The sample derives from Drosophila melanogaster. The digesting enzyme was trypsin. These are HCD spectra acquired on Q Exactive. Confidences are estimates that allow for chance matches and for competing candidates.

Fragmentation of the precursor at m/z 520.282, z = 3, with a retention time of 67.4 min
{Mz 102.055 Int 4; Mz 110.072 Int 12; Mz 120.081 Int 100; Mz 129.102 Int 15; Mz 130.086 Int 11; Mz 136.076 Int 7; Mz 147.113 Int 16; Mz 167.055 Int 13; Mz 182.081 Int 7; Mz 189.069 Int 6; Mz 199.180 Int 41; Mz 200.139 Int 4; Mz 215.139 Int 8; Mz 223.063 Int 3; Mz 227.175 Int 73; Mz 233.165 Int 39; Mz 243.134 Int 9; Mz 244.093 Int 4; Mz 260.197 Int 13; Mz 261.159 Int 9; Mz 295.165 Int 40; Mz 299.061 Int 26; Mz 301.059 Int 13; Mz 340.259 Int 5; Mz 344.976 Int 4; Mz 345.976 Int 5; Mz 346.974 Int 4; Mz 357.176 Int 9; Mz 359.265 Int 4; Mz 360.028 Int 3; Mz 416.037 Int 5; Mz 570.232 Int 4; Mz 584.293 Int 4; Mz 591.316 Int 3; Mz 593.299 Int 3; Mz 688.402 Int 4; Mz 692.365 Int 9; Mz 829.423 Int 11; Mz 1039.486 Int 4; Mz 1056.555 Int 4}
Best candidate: FLIENIHTMAELK
How sure: confident
Modified residues: none
Formula: C71H115N17O20S
Calculated monoisotopic mass: 1557.8225 Da
Bonds covered: 8 of 12
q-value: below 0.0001
Annotation:
{Mz 102.055 Int 4 <immonium E>; Mz 110.072 Int 12 <immonium H>; Mz 120.081 Int 100 <immonium F>; Mz 129.102 Int 15 <y1-H2O>; Mz 130.086 Int 11 <y1-NH3>; Mz 136.076 Int 7 <none>; Mz 147.113 Int 16 <y1>; Mz 167.055 Int 13 <none>; Mz 182.081 Int 7 <none>; Mz 189.069 Int 6 <none>; Mz 199.180 Int 41 <internal-LI-CO>; Mz 200.139 Int 4 <none>; Mz 215.139 Int 8 <internal-IE-CO>; Mz 223.063 Int 3 <none>; Mz 227.175 Int 73 <internal-LI>; Mz 233.165 Int 39 <a2>; Mz 243.134 Int 9 <internal-IE>; Mz 244.093 Int 4 <internal-EN>; Mz 260.197 Int 13 <y2>; Mz 261.159 Int 9 <b2>; Mz 295.165 Int 40 <none>; Mz 299.061 Int 26 <none>; Mz 301.059 Int 13 <none>; Mz 340.259 Int 5 <none>; Mz 344.976 Int 4 <none>; Mz 345.976 Int 5 <none>; Mz 346.974 Int 4 <none>; Mz 357.176 Int 9 <internal-IEN>; Mz 359.265 Int 4 <none>; Mz 360.028 Int 3 <none>; Mz 416.037 Int 5 <none>; Mz 570.232 Int 4 <none>; Mz 584.293 Int 4 <y10-H2O 2+>; Mz 591.316 Int 3 <y5>; Mz 593.299 Int 3 <y10 2+>; Mz 688.402 Int 4 <none>; Mz 692.365 Int 9 <y6>; Mz 829.423 Int 11 <y7>; Mz 1039.486 Int 4 <none>; Mz 1056.555 Int 4 <y9>}